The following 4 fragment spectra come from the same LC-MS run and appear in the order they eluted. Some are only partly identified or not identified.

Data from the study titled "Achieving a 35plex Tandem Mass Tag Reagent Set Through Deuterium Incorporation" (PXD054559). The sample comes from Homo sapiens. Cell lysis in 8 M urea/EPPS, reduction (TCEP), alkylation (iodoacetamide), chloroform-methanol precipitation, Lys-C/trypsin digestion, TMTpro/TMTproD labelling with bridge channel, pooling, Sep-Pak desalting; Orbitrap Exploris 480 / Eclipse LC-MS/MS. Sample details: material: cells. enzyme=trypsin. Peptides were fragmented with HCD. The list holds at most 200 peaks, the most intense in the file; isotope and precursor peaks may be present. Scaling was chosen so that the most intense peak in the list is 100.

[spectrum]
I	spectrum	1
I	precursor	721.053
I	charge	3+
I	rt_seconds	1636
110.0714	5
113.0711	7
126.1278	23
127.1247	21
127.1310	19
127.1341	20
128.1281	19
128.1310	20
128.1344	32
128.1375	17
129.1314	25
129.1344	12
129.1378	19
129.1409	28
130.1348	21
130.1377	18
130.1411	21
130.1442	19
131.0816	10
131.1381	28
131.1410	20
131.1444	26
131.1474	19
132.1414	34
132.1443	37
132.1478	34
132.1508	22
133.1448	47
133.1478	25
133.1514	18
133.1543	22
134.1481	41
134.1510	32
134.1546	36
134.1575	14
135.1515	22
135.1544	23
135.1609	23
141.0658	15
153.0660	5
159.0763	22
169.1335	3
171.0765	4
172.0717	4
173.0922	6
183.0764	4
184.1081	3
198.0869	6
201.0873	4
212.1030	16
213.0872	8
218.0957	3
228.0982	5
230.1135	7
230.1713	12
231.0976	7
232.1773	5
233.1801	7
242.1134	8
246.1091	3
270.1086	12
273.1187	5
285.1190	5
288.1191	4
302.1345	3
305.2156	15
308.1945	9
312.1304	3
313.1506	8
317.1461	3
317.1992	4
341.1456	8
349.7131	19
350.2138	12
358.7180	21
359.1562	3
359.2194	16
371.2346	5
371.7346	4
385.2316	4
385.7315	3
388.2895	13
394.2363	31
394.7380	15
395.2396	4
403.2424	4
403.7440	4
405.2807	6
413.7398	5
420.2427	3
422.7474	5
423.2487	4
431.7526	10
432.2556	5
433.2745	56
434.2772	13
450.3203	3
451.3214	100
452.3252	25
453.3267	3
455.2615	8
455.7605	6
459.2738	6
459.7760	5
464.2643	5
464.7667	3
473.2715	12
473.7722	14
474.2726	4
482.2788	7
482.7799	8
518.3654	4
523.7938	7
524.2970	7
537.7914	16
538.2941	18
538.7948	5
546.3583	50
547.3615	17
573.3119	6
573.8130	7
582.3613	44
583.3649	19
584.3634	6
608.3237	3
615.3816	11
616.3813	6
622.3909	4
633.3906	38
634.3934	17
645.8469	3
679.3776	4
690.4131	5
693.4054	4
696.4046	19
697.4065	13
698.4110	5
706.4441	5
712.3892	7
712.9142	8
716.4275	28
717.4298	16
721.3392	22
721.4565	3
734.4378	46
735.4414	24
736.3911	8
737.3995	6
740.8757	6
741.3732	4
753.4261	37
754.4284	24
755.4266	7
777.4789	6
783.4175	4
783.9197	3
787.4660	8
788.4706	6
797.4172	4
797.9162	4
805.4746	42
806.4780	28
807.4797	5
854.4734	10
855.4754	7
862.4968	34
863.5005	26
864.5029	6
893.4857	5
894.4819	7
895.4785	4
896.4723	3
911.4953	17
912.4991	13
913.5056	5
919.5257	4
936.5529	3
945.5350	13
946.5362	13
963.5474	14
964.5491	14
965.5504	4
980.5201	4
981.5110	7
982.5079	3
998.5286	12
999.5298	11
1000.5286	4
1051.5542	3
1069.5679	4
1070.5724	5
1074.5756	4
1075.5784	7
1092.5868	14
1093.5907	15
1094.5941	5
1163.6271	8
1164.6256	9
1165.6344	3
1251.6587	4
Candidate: (tmtpro)-QISTAGTEASGTGNMK(tmtpro)
Reliability: 99%
Close rivals: none close
Elemental formula: C77[13C]14H155N21[15N]4O32S | Calculated mass: 2160.1342 Da | Explained intensity: 78% | Neutral mass: 2160.137 Da
Assignments:
* 126.1278 = tag reporter
* 127.1247 = tag reporter
* 127.1310 = tag reporter
* 127.1341 = tag reporter
* 128.1281 = tag reporter
* 128.1310 = tag reporter
* 128.1344 = tag reporter
* 128.1375 = tag reporter
* 129.1314 = tag reporter
* 129.1344 = tag reporter
* 129.1378 = tag reporter
* 129.1409 = tag reporter
* 130.1348 = tag reporter
* 130.1377 = tag reporter
* 130.1411 = tag reporter
* 130.1442 = tag reporter
* 131.0816 = GT-CO internal
* 131.1381 = tag reporter
* 131.1410 = tag reporter
* 131.1444 = tag reporter
* 131.1474 = tag reporter
* 132.1414 = tag reporter
* 132.1443 = tag reporter
* 132.1478 = tag reporter
* 132.1508 = tag reporter
* 133.1448 = tag reporter
* 133.1478 = tag reporter
* 133.1514 = tag reporter
* 133.1543 = tag reporter
* 134.1481 = tag reporter
* 134.1510 = tag reporter
* 134.1546 = tag reporter
* 134.1575 = tag reporter
* 135.1515 = tag reporter
* 135.1544 = tag reporter
* 135.1609 = tag reporter
* 141.0658 = GT-H2O internal
* 159.0763 = GT internal
* 172.0717 = GN internal
* 173.0922 = TA internal
* 183.0764 = EA-H2O internal
* 201.0873 = EA internal
* 212.1030 = TAG-H2O internal
* 213.0872 = TE-H2O internal
* 228.0982 = SGT-H2O internal
* 230.1135 = TAG internal
* 231.0976 = TE internal
* 246.1091 = SGT internal
* 270.1086 = GTE-H2O internal
* 273.1187 = TGN internal
* 288.1191 = GTE internal
* 302.1345 = TEA internal
* 305.2156 = tag ion
* 317.1461 = STAG internal
* 359.1562 = AGTE internal
* 405.2807 = a1
* 433.2745 = b1
* 434.2772 = b1 isotope
* 451.3214 = y1
* 452.3252 = y1 isotope
* 453.3267 = y1 2nd isotope
* 518.3654 = a2
* 546.3583 = b2
* 547.3615 = b2 isotope
* 582.3613 = y2
* 583.3649 = y2 isotope
* 584.3634 = y2 2nd isotope
* 615.3816 = b3-H2O
* 616.3813 = b3-H2O isotope
* 633.3906 = b3
* 634.3934 = b3 isotope
* 679.3776 = y3-NH3
* 696.4046 = y3
* 697.4065 = y3 isotope
* 698.4110 = y3 2nd isotope
* 706.4441 = a4
* 716.4275 = b4-H2O
* 717.4298 = b4-H2O isotope
* 734.4378 = b4
* 735.4414 = b4 isotope
* 753.4261 = y4
* 754.4284 = y4 isotope
* 755.4266 = y4 2nd isotope
* 777.4789 = a5
* 787.4660 = b5-H2O
* 788.4706 = b5-H2O isotope
* 805.4746 = b5
* 806.4780 = b5 isotope
* 807.4797 = b5 2nd isotope
* 854.4734 = y5
* 855.4754 = y5 isotope
* 862.4968 = b6
* 863.5005 = b6 isotope
* 864.5029 = b6 2nd isotope
* 893.4857 = y6-H2O
* 911.4953 = y6
* 912.4991 = y6 isotope
* 913.5056 = y6 2nd isotope
* 945.5350 = b7-H2O
* 946.5362 = b7-H2O isotope
* 963.5474 = b7
* 964.5491 = b7 isotope
* 965.5504 = b7 2nd isotope
* 980.5201 = y7-H2O
* 998.5286 = y7
* 999.5298 = y7 isotope
* 1000.5286 = y7 2nd isotope
* 1051.5542 = y8-H2O
* 1069.5679 = y8
* 1070.5724 = y8 isotope
* 1074.5756 = b8-H2O
* 1092.5868 = b8
* 1093.5907 = b8 isotope
* 1094.5941 = b8 2nd isotope
* 1163.6271 = b9
* 1164.6256 = b9 isotope
* 1165.6344 = b9 2nd isotope

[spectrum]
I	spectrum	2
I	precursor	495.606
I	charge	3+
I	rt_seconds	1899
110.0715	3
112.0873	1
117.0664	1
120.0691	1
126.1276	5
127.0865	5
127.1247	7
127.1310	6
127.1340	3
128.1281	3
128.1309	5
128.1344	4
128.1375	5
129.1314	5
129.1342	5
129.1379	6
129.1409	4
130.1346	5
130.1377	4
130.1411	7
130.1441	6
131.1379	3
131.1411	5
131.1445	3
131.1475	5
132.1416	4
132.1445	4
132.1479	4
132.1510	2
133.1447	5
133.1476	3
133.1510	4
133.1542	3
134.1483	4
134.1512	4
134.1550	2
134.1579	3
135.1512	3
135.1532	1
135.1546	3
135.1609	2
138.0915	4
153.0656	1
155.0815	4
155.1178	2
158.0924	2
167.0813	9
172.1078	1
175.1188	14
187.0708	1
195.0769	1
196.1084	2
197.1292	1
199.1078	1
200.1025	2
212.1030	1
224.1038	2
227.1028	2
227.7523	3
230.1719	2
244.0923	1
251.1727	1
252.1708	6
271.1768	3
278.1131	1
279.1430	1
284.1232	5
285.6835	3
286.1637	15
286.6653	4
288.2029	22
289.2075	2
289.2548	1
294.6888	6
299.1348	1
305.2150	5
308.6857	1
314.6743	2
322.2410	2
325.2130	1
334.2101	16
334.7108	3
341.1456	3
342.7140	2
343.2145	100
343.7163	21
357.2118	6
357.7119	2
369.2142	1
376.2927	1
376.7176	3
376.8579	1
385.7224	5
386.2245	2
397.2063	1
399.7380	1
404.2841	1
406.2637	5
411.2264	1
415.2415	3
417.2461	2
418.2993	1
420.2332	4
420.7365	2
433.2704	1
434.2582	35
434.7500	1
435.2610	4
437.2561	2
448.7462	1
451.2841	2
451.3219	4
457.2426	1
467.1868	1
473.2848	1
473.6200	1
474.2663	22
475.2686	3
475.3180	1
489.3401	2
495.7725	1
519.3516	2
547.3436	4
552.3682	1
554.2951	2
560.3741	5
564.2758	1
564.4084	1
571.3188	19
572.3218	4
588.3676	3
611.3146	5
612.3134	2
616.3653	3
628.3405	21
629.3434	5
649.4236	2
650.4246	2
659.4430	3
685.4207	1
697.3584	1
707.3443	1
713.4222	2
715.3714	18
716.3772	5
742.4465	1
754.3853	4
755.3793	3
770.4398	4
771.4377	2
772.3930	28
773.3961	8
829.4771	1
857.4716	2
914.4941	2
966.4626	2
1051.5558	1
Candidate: (tmtpro)-EIS(-h2o)PGSGPGEIR
Reliability: 90%
Close rivals: none close
Elemental formula: C58[13C]7H106N16[15N]2O21 | Calculated mass: 1483.7955 Da | Explained intensity: 64% | Neutral mass: 1483.796 Da
Assignments:
* 112.0873 = R-NH3 immonium
* 126.1276 = tag reporter
* 127.0865 = PG-CO internal
* 127.1247 = tag reporter
* 127.1310 = tag reporter
* 127.1340 = tag reporter
* 128.1281 = tag reporter
* 128.1309 = tag reporter
* 128.1344 = tag reporter
* 128.1375 = tag reporter
* 129.1314 = tag reporter
* 129.1342 = tag reporter
* 129.1379 = tag reporter
* 129.1409 = tag reporter
* 130.1346 = tag reporter
* 130.1377 = tag reporter
* 130.1411 = tag reporter
* 130.1441 = tag reporter
* 131.1379 = tag reporter
* 131.1411 = tag reporter
* 131.1445 = tag reporter
* 131.1475 = tag reporter
* 132.1416 = tag reporter
* 132.1445 = tag reporter
* 132.1479 = tag reporter
* 132.1510 = tag reporter
* 133.1447 = tag reporter
* 133.1476 = tag reporter
* 133.1510 = tag reporter
* 133.1542 = tag reporter
* 134.1483 = tag reporter
* 134.1512 = tag reporter
* 134.1550 = tag reporter
* 134.1579 = tag reporter
* 135.1512 = tag reporter
* 135.1532 = tag reporter
* 135.1546 = tag reporter
* 135.1609 = tag reporter
* 155.0815 = PG internal
* 158.0924 = y1-NH3
* 167.0813 = S(-h2o)P internal
* 175.1188 = y1
* 187.0708 = GE internal
* 212.1030 = GPG internal
* 224.1038 = S(-h2o)PG internal
* 271.1768 = y2-NH3
* 284.1232 = PGE internal
* 286.1637 = y5++
* 286.6653 = y5++ isotope
* 288.2029 = y2
* 289.2075 = y2 isotope
* 299.1348 = PGSG internal
* 305.2150 = tag ion
* 314.6743 = y6++
* 341.1456 = GPGE internal
* 397.2063 = PGEI internal
* 406.2637 = a1
* 417.2461 = y3
* 434.2582 = b1
* 435.2610 = b1 isotope
* 457.2426 = y4-NH3
* 474.2663 = y4
* 475.2686 = y4 isotope
* 519.3516 = a2
* 547.3436 = b2
* 554.2951 = y5-NH3
* 571.3188 = y5
* 572.3218 = y5 isotope
* 588.3676 = a3
* 611.3146 = y6-NH3
* 612.3134 = y6-NH3 isotope
* 616.3653 = b3
* 628.3405 = y6
* 629.3434 = y6 isotope
* 685.4207 = a4
* 697.3584 = y7-H2O
* 713.4222 = b4
* 715.3714 = y7
* 716.3772 = y7 isotope
* 742.4465 = a5
* 754.3853 = y8-H2O
* 755.3793 = y8-NH3
* 770.4398 = b5
* 771.4377 = b5 isotope
* 772.3930 = y8
* 773.3961 = y8 isotope
* 829.4771 = a6
* 857.4716 = b6
* 914.4941 = b7
* 1051.5558 = y11

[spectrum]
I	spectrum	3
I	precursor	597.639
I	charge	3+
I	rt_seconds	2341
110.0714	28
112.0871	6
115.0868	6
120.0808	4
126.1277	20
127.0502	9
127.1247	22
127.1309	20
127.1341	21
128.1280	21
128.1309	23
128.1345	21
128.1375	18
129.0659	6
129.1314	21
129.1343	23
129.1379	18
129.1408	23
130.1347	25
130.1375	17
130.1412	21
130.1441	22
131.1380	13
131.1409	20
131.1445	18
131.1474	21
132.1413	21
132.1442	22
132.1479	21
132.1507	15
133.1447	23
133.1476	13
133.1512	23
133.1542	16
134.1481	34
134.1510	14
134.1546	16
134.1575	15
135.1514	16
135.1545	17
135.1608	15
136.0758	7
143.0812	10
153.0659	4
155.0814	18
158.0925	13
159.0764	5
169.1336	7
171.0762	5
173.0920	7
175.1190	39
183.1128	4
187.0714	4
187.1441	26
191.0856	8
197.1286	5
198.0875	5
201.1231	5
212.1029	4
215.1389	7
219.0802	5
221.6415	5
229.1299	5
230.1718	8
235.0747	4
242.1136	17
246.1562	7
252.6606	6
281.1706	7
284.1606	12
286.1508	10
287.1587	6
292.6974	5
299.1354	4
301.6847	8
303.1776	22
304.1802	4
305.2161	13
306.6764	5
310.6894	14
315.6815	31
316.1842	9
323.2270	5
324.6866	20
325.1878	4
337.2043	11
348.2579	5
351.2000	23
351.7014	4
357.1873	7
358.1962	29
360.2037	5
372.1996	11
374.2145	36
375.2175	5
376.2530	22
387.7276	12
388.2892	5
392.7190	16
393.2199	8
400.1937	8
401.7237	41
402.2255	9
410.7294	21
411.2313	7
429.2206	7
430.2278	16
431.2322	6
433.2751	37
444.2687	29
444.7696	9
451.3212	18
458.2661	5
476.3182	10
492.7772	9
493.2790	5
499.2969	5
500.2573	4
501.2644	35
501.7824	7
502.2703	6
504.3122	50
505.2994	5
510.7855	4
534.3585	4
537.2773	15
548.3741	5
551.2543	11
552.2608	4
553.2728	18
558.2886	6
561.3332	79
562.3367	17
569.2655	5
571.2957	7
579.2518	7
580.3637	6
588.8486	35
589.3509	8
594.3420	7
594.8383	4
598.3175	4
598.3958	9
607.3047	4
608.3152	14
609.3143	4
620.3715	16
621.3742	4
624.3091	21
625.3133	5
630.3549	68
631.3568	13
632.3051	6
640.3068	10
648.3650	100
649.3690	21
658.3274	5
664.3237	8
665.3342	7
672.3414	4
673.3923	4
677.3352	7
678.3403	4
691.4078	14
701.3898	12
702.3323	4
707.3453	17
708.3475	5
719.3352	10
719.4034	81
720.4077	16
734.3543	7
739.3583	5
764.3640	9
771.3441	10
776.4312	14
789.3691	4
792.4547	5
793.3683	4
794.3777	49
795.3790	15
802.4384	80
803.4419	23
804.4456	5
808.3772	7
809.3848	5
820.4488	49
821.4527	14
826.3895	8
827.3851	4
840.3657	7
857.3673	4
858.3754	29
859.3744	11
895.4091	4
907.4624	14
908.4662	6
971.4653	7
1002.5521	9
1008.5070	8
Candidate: (tmtpro)-AGAGSATLSM(diox)AYAGAR
Reliability: 90%
Close rivals: none close
Elemental formula: C68[13C]7H124N20[15N]2O26S | Calculated mass: 1789.8953 Da | Explained intensity: 63% | Neutral mass: 1789.895 Da
Assignments:
* 112.0871 = R-NH3 immonium
* 126.1277 = tag reporter
* 127.1247 = tag reporter
* 127.1309 = tag reporter
* 127.1341 = tag reporter
* 128.1280 = tag reporter
* 128.1309 = tag reporter
* 128.1345 = tag reporter
* 128.1375 = tag reporter
* 129.0659 = GA internal
* 129.1314 = tag reporter
* 129.1343 = tag reporter
* 129.1379 = tag reporter
* 129.1408 = tag reporter
* 130.1347 = tag reporter
* 130.1375 = tag reporter
* 130.1412 = tag reporter
* 130.1441 = tag reporter
* 131.1380 = tag reporter
* 131.1409 = tag reporter
* 131.1445 = tag reporter
* 131.1474 = tag reporter
* 132.1413 = tag reporter
* 132.1442 = tag reporter
* 132.1479 = tag reporter
* 132.1507 = tag reporter
* 133.1447 = tag reporter
* 133.1476 = tag reporter
* 133.1512 = tag reporter
* 133.1542 = tag reporter
* 134.1481 = tag reporter
* 134.1510 = tag reporter
* 134.1546 = tag reporter
* 134.1575 = tag reporter
* 135.1514 = tag reporter
* 135.1545 = tag reporter
* 135.1608 = tag reporter
* 136.0758 = Y immonium
* 155.0814 = AT-H2O internal
* 158.0925 = y1-NH3
* 159.0764 = SA internal
* 173.0920 = AT internal
* 175.1190 = y1
* 183.1128 = LS-H2O internal
* 187.1441 = TL-CO internal
* 197.1286 = TL-H2O internal
* 201.1231 = LS internal
* 215.1389 = TL internal
* 229.1299 = y2-NH3
* 235.0747 = M(diox)A internal
* 246.1562 = y2
* 286.1508 = y3-NH3
* 303.1776 = y3
* 304.1802 = y3 isotope
* 305.2161 = tag ion
* 348.2579 = a1
* 357.1873 = y4-NH3
* 374.2145 = y4
* 375.2175 = y4 isotope
* 376.2530 = b1
* 433.2751 = b2
* 476.3182 = a3
* 504.3122 = b3
* 537.2773 = y5
* 561.3332 = b4
* 562.3367 = b4 isotope
* 608.3152 = y6
* 609.3143 = y6 isotope
* 620.3715 = a5
* 621.3742 = a5 isotope
* 630.3549 = b5-H2O
* 631.3568 = b5-H2O isotope
* 648.3650 = b5
* 649.3690 = b5 isotope
* 691.4078 = a6
* 701.3898 = b6-H2O
* 719.4034 = b6
* 720.4077 = b6 isotope
* 771.3441 = y7
* 792.4547 = a7
* 802.4384 = b7-H2O
* 803.4419 = b7-H2O isotope
* 804.4456 = b7-H2O 2nd isotope
* 820.4488 = b7
* 821.4527 = b7 isotope
* 840.3657 = y8-H2O
* 858.3754 = y8
* 859.3744 = y8 isotope
* 971.4653 = y9
* 1002.5521 = b9-H2O

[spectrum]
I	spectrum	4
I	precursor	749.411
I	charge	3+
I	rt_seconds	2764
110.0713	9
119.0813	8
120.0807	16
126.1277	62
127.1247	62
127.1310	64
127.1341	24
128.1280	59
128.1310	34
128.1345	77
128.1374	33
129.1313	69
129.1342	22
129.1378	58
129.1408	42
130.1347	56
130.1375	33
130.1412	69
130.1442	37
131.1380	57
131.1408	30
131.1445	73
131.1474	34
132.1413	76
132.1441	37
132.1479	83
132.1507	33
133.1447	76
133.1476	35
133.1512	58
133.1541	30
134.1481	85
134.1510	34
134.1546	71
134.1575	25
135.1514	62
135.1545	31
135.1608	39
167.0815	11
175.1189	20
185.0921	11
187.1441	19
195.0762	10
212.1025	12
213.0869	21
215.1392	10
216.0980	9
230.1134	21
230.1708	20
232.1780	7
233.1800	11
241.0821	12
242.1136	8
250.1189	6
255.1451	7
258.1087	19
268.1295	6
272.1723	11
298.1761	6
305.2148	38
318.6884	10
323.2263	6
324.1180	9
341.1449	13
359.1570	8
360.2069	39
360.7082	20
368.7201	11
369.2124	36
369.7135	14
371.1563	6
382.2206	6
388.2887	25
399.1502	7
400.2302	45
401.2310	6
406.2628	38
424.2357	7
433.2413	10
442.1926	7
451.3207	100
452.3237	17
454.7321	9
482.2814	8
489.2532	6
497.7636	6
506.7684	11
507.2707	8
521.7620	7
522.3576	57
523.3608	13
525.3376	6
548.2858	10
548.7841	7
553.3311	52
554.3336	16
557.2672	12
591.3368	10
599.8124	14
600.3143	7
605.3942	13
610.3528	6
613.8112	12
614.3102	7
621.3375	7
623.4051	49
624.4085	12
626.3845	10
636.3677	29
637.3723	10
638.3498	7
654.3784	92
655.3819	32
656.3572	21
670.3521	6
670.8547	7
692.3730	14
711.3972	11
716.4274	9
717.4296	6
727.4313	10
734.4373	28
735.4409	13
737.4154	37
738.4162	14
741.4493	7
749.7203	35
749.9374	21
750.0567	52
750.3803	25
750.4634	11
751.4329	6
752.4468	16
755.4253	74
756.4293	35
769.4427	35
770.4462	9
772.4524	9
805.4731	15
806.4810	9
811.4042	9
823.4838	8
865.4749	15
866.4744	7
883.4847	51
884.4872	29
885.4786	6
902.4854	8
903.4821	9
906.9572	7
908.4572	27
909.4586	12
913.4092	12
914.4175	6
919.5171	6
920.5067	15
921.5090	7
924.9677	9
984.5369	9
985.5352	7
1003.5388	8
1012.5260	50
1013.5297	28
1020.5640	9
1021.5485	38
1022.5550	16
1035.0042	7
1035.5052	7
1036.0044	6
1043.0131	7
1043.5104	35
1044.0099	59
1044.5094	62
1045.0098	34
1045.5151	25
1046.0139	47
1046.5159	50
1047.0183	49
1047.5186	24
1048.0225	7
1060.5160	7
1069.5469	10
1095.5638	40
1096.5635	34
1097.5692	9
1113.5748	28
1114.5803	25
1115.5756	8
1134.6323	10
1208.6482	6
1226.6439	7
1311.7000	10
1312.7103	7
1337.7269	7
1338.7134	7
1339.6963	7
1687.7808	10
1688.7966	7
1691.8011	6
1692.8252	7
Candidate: no peptide assigned
Neutral mass: 2245.211 Da